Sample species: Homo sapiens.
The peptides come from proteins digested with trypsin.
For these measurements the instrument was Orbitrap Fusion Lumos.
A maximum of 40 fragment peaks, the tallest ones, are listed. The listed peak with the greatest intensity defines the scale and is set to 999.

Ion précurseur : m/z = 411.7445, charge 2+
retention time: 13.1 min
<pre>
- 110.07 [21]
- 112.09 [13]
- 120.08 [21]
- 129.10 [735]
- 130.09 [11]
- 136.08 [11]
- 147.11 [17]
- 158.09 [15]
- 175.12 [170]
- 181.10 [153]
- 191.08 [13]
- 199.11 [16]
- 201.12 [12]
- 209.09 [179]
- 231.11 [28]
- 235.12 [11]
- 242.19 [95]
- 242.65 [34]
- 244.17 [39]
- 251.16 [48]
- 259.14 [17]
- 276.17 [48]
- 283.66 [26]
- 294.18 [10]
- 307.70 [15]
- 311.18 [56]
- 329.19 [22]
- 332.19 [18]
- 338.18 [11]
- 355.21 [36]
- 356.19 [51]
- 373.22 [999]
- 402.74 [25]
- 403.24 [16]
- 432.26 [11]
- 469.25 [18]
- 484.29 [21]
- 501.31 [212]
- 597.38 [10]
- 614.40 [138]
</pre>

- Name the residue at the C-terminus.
  Arginine, written R.

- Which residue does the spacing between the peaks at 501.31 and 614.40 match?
  The separation is 113.09, consistent with leucine or isoleucine (L/I) at residue mass 113.08.

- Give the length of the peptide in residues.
  Number of residues: 7.

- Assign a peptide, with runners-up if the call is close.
  1. (-17.03)-QPLKPTR, 99%

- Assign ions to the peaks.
  y1 175.12 | y2 276.17 | y3 373.22 | y4 501.31 | y4++ 251.16 | y5 614.40 | y5++ 307.70 | b2 209.09 | y1-NH3 158.09 | y2-NH3 259.14 | y3-H2O 355.21 | y3-NH3 356.19 | y4-NH3 484.29 | y4-NH3++ 242.65 | y5-NH3 597.38 | b2-H2O 191.08 | b4-H2O 432.26 | a2 181.10 | a3 294.18 | precursor-H2O++ 402.74 | precursor-NH3++ 403.24 | PT internal 199.11 | LK internal 242.19 | imm R-NH3 112.09

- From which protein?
  Cylicin-2 (CYLC2, Q14093), residues 97 to 103.

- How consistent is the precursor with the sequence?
  The deviation from the calculated m/z of 411.7452 is -1.8 ppm.

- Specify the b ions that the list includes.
  b2.